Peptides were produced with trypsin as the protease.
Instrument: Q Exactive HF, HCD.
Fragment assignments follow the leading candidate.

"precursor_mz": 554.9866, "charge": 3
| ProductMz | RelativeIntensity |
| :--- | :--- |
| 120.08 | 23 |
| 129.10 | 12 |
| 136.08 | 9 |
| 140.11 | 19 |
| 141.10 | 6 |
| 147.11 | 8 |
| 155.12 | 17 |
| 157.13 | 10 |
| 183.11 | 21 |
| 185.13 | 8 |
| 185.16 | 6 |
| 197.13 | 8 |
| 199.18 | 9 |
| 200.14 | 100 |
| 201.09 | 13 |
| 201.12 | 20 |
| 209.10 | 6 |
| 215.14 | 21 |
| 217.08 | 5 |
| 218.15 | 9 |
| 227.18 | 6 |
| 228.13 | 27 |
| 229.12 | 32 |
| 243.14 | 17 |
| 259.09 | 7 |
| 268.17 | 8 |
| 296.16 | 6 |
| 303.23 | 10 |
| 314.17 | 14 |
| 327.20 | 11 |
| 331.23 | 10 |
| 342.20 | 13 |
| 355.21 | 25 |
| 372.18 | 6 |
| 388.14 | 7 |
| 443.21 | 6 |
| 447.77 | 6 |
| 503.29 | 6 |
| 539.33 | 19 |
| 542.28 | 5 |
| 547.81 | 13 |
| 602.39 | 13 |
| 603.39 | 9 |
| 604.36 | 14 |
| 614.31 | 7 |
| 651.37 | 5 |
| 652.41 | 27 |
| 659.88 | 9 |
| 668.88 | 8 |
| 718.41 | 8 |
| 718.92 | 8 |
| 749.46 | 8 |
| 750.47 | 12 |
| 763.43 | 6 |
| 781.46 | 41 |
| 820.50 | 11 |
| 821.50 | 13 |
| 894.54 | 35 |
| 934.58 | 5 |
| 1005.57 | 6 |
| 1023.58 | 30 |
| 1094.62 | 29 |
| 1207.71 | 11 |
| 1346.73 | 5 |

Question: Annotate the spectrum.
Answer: 147.11: y1 +K | 218.15: y2 +A | 355.21: y3 +H | 539.33: y4 +K[Propionyl] | 652.41: y5 +L | 781.46: y6 +E | 894.54: y7 +L | 447.77: y7²⁺ | 1023.58: y8 +E | 1094.62: y9 +A | 547.81: y9²⁺ | 1207.71: y10 +L | 604.36: y10²⁺ | 668.88: y11²⁺ +E | 718.41: y12²⁺ +V | 228.13: b2 +NL | 327.20: b3 +V | 129.10: y1-H2O | 201.12: y2-NH3 | 1005.57: y8-H2O | 503.29: y8-H2O²⁺ | 659.88: y11-H2O²⁺ | 200.14: a2 | 157.13: int. LA-CO | 185.13: int. LA | 201.09: int. AE | 209.10: int. HA | 215.14: int. EL-CO | 229.12: int. VE | 243.14: int. EL | 296.16: int. ELA-H2O | 314.17: int. ELA | 342.20: int. LVE | 372.18: int. ELE | 443.21: int. ELAE

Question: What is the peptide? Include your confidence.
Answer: NLVELAELELK[Propionyl]HAK - highly likely

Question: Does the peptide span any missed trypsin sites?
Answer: None.

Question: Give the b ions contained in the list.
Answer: b2 and b3.